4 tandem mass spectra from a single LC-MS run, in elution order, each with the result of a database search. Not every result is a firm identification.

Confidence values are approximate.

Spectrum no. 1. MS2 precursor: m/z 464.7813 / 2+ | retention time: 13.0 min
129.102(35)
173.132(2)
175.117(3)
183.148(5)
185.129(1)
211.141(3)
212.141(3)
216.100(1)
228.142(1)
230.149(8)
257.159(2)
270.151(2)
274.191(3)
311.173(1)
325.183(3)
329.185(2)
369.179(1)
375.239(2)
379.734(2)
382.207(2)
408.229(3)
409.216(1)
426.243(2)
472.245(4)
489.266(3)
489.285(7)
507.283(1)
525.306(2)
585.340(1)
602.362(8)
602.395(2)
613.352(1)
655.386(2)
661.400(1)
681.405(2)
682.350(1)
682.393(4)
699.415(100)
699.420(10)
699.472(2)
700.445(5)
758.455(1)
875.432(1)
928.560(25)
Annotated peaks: 175.117: y1 +R | 274.191: y2 +V | 375.239: y3 +T | 489.285: y4 +N | 602.362: y5 +L | 699.415: y6 +P | 230.149: b2 +TK | 655.386: b6 | 257.159: y2-NH3 | 472.245: y4-NH3 | 585.340: y5-NH3 | 681.405: y6-H2O | 682.393: y6-NH3 | 212.141: b2-H2O | 928.560: p | 216.100: int. NT | 311.173: int. LNT-H2O | 329.185: int. LNT | 525.306: int. PLNTV
Sequence: TKPLNTVR
How sure: 99%
Error: -2.3 ppm
Cleavages seen: 6 of 7
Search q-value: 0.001
Measured neutral mass: 927.548 Da

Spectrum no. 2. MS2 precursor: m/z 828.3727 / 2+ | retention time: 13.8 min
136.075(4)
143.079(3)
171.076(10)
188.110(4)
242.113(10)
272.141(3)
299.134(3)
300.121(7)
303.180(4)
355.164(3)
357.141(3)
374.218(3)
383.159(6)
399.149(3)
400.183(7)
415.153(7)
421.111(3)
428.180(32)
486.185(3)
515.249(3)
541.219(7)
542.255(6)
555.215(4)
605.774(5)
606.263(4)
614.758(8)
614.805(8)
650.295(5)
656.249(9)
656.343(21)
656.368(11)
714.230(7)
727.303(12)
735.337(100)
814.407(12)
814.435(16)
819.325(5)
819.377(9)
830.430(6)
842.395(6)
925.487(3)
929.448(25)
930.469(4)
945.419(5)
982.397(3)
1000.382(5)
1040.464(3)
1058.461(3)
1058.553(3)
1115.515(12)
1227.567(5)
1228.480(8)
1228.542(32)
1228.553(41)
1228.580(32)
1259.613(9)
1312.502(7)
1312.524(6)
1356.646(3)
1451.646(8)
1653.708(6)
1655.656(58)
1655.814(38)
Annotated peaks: none made
Sequence: none found
Measured neutral mass: 1654.731 Da

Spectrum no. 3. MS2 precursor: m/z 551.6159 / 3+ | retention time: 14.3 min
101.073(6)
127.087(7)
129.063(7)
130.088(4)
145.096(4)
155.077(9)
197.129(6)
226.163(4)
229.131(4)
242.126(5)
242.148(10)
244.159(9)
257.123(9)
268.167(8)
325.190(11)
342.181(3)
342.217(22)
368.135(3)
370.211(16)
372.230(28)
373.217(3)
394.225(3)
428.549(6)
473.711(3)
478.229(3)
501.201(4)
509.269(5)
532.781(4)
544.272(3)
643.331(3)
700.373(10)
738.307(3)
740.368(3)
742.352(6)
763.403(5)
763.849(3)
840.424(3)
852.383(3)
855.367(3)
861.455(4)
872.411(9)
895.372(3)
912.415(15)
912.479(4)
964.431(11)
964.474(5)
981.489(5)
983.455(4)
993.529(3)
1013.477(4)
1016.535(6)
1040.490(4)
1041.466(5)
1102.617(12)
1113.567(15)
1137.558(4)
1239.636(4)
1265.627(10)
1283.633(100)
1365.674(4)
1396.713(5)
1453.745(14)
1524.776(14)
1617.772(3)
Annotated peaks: 1524.776: y14 | 229.131: y4-H2O(2+) | 852.383: y8-NH3 | 1040.490: y10-NH3
Sequence: AGPEIKSTGYSSRGSR
How sure: 30%
Close rivals: QALGLGHC(+57.02)PVFTQPK [15%]
More than one peptide fits the precursor and some of the fragments.
Measured neutral mass: 1651.826 Da

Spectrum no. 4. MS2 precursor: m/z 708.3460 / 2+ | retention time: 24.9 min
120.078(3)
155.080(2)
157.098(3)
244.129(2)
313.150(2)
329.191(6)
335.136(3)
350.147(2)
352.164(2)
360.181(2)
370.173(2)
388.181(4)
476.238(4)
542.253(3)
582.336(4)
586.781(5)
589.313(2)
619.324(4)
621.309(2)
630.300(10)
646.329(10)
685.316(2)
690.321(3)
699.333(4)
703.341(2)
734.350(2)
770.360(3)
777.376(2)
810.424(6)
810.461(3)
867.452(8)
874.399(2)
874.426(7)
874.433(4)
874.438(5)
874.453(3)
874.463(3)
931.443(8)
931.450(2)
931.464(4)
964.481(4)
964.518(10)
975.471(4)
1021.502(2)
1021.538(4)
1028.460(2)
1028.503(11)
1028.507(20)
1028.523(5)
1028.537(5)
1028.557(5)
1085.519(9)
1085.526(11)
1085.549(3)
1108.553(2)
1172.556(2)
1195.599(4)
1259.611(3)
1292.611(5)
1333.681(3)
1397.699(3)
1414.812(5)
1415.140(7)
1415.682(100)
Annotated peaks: 329.191: y3 +GPR | 476.238: y4 +M(+15.99) | 589.313: y5 +L | 646.329: y6 +G | 777.376: y7 +M | 874.426: y8 +P | 931.450: y9 +G | 1028.503: y10 +P | 1085.526: y11 +G | 1172.556: y12 +S | 586.781: y12(2+) | 630.300: y13(2+) +S | 157.098: b2 +GV | 244.129: b3 +S | 388.181: b5 +SG | 542.253: b7 +PG | 770.360: b9 +PM | 582.336: y6-CH4SO | 810.424: y8-CH4SO | 867.452: y9-CH4SO | 1108.553: y12-CH4SO | 313.150: b4-H2O | 370.173: b5-H2O | 621.309: b8-H2O | 699.333: p-H2O(2+) | 1415.682: p
Sequence: GVSSGPGPMGLM(+15.99)GPR
How sure: 99%
Error: +5.5 ppm
Cleavages seen: 11 of 14
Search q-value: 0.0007
Measured neutral mass: 1414.677 Da

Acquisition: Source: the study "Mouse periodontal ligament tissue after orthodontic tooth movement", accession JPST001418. Source organism: Mus musculus. The study profiles the extracellular matrix proteome of mouse molar periodontal ligament and how it changes under mechanical loading. Orthodontic tooth movement was induced with a coil spring for 14 days, the contralateral molar served as control, and the mesial (compression) and distal (tension) sides of the ligament were laser-microdissected and analysed separately. PFA-fixed, EDTA-decalcified cryosections, laser microdissection; SDS extraction, in-gel trypsin digestion; nanoLC C18 40-min gradient on TripleTOF 5600+, data-dependent acquisition, triplicate injections; Mascot search, spectral counting. The sample: strain: C57BL/6J; material: periodontal ligament, distal side (tension); treatment: orthodontic tooth movement (Ni-Ti coil spring, 25 gf); time: 14 days. Proteolysis: trypsin. Note that the instrument was TripleTOF 5600.